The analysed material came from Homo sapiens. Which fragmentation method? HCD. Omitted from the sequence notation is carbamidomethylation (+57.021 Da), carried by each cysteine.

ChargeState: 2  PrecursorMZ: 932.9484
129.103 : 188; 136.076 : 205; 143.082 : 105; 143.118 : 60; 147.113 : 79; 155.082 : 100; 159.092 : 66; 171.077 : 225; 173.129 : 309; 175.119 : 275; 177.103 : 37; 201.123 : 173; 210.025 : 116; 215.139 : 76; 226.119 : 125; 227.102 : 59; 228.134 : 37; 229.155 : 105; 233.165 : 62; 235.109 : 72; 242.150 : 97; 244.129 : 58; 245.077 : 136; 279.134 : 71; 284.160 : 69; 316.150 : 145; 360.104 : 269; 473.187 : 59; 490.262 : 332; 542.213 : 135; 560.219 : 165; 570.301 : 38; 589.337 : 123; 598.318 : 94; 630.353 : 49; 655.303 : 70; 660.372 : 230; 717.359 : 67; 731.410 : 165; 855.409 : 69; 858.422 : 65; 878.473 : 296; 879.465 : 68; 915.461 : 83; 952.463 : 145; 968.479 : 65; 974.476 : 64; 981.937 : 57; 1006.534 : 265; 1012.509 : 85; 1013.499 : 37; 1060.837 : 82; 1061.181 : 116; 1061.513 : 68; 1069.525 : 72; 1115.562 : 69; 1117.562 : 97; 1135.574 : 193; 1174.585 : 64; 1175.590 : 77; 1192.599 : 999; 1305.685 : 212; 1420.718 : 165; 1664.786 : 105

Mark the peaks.
175.119 y1; 490.262 y4; 589.337 y5; 660.372 y6; 731.410 y7; 878.473 y8; 1006.534 y9; 1135.574 y10; 1192.599 y11; 1305.685 y12; 1420.718 y13; 1664.786 y15; 201.123 b2; 316.150 b3; 560.219 b5; 1117.562 y10-H2O; 1174.585 y11-H2O; 1175.590 y11-NH3; 542.213 b5-H2O; 655.303 b6-H2O; 173.129 a2; 143.082 internal AA; 242.150 internal AAV; 245.077 internal DE; 360.104 internal DED; 473.187 internal IDED

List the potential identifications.
SIDEDIGEQFAAVSLDR
Chance of being right: 0.99

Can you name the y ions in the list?
y1, y4, y5, y6, y7, y8, y9, y10, y11, y12, y13 and y15.

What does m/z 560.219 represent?
m/z 560.219 corresponds to b5, i.e. the first 5 residues (SIDED), charge 1+.

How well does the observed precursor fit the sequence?
By calculation the m/z is 932.9498, which means an error of -1.5 ppm.